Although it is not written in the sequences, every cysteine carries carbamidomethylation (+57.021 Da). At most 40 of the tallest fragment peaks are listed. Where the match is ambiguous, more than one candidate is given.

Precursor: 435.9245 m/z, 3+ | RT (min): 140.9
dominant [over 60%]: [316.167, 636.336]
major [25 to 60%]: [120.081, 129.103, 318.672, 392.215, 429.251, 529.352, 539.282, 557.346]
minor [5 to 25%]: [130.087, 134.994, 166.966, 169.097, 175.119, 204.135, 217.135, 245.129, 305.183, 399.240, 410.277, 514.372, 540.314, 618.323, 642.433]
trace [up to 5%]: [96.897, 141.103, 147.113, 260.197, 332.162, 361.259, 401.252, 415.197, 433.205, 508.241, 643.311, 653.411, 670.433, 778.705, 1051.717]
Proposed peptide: KIPAFLPFSTGK
Conf.: 0.99
Modified residues: none
Elemental formula: C64H100N14O15
Calculated mass: 1304.7493 Da
Error: +1.8 ppm
Matched intensity: 87%
Neutral mass: 1304.752 Da
Labelled peaks: 147.113 y1; 204.135 y2; 305.183 y3; 392.215 y4; 539.282 y5; 636.336 y6; 318.672 y6++; 410.277 b4; 557.346 b5; 670.433 b6; 129.103 y1-H2O; 130.087 y1-NH3; 618.323 y6-H2O; 540.314 b5-NH3; 529.352 a5; 642.433 a6; 141.103 internal-PA-CO; 169.097 internal-PA; 217.135 internal-PF-CO; 245.129 internal-PF; 316.167 internal-PAF; 332.162 internal-PFS; 429.251 internal-IPAF; 120.081 immonium F

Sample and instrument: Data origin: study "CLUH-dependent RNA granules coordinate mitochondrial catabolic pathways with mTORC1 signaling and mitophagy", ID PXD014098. Material from Mus musculus was analysed. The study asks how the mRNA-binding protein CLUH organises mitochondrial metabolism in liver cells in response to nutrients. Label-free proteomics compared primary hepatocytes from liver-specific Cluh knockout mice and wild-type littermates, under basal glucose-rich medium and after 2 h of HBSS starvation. Experimental condition: material: primary hepatocytes; genotype: liver-specific Cluh knockout. The digest was prepared with trypsin. Instrument = Q Exactive; fragmentation = HCD.